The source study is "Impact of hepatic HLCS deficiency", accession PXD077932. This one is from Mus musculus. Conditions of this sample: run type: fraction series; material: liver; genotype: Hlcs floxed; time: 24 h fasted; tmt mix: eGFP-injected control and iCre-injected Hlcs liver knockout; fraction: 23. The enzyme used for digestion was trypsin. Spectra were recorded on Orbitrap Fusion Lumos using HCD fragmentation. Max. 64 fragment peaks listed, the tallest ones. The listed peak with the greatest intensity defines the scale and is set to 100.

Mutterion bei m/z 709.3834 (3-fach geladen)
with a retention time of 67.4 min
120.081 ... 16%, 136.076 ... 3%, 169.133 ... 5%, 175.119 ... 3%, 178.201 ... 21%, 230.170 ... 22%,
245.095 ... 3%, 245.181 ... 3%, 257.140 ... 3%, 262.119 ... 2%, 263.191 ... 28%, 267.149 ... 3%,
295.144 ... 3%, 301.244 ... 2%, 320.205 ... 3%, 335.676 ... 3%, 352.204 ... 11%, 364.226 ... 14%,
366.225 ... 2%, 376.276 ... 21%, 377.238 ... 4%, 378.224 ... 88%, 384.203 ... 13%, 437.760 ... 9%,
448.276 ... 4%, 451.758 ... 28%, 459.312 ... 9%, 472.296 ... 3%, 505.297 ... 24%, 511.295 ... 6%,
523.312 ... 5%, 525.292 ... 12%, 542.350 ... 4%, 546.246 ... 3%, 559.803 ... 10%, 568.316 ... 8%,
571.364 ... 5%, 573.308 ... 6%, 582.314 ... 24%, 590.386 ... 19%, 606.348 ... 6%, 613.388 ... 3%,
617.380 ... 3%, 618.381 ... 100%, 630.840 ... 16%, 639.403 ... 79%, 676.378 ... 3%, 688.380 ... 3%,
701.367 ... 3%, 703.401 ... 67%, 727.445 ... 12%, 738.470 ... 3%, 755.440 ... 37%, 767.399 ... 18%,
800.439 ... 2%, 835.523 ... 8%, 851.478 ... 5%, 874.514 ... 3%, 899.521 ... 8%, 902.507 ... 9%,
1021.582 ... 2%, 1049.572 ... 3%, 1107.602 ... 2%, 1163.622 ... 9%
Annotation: F immonium 120.08, cleaved tag 230.17, internal-PM(ox) 245.10, internal-FN 262.12, internal-FF-CO 267.15, internal-FF 295.14, y3++ 335.68, y4-CH4SO++ 352.20, y1 376.28, b1 377.24, b5++ 378.22, y4++ 384.20, b2 448.28, b6++ 451.76, y2-CH4SO 459.31, b3 505.30, y2 523.31, b7++ 525.29, internal-HFFN 546.25, b8-H2O++ 573.31, b8++ 582.31, a4 590.39, y3-CH4SO 606.35, b4 618.38, b9++ 630.84, y4-CH4SO 703.40, a5 727.45, b5 755.44, y4 767.40, a6 874.51, y6-CH4SO 899.52, b6 902.51, a7 1021.58, b7 1049.57, b8 1163.62
ID: (tmt)-FAGLHFFNPVPM(ox)M(ox)K(tmt) - very high, 99%
Mods: a TMT 6/10/11-plex tag on the N-terminus, oxidation on M12, oxidation on M13 and a TMT 6/10/11-plex tag on K14
Elemental formula: C95[13C]8H154N20[15N]2O22S2
Theoretical neutral mass: 2125.1259 Da
Precursor error: +1.2 ppm
Matched intensity: 71%
Cleavages seen: 13 of 13
Species: Mus musculus
Observed mass: 2125.128 Da
Order taken from the database: none